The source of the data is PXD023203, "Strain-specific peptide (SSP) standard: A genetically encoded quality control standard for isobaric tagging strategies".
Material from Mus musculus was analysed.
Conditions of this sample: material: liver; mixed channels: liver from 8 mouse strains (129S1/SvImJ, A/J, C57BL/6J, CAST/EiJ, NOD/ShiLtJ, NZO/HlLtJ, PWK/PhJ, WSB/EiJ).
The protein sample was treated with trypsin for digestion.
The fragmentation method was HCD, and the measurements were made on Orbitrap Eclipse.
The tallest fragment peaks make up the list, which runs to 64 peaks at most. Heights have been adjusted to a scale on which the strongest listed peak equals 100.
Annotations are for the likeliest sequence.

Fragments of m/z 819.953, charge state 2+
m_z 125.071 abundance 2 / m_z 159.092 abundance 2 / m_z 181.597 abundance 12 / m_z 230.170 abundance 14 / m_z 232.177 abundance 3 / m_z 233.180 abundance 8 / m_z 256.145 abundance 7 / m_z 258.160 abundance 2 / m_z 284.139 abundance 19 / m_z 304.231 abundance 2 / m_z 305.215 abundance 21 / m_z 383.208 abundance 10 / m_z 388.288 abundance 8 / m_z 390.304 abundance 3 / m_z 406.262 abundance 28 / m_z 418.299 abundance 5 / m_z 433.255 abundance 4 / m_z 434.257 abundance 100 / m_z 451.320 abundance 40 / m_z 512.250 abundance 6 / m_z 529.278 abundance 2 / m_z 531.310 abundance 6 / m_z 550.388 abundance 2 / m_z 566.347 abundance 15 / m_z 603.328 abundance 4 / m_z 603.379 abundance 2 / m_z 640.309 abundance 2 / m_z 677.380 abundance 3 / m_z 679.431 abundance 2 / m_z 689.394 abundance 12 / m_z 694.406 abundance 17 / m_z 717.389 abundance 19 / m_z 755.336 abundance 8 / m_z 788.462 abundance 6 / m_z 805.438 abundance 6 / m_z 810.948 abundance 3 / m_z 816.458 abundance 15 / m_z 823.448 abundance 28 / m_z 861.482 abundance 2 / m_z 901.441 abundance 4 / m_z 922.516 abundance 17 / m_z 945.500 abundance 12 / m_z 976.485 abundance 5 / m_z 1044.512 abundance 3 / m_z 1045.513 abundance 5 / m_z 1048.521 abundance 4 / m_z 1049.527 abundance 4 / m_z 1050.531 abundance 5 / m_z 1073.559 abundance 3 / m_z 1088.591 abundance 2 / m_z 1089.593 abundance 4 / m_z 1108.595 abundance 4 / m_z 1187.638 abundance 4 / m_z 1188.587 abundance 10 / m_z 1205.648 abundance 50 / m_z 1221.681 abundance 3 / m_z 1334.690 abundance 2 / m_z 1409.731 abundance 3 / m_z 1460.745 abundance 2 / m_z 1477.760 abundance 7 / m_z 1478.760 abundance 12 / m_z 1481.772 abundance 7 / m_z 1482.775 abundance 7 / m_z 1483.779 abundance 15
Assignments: [(451.320, "y1 +K[+304.2071]"), (566.347, "y2 +D"), (694.406, "y3 +Q"), (823.448, "y4 +E"), (922.516, "y5 +V"), (1108.595, "y6 +W"), (1205.648, "y7 +P"), (603.328, "y7^2+"), (434.257, "b1 +[+304.2071]-E"), (531.310, "b2 +P"), (717.389, "b3 +W"), (816.458, "b4 +V"), (945.500, "b5 +E"), (1073.559, "b6 +Q"), (1188.587, "b7 +D"), (677.380, "y3-17"), (805.438, "y4-18"), (1187.638, "y7-18"), (406.262, "a1"), (689.394, "a3"), (788.462, "a4"), (810.948, "parent-18^2+"), (256.145, "PW-28 internal"), (284.139, "PW internal"), (383.208, "PWV internal"), (512.250, "PWVE internal"), (640.309, "PWVEQ internal"), (755.336, "PWVEQD internal"), (159.092, "Imm-W"), (305.215, "cleaved tag")]
Potential peptides:
1. [+304.2071]-EPWVEQDK[+304.2071]: 0.99
Mods: a TMTpro tag on the N-terminus and a TMTpro tag on K8
Formula: C62[13C]14H117N13[15N]4O22
Matched intensity: 74%
Backbone bonds with an ion: 7 of 7
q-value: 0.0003
From protein: 4-hydroxyphenylpyruvate dioxygenase (Hpd, P49429)
Taxon: Mus musculus
Observed mass: 1637.891 Da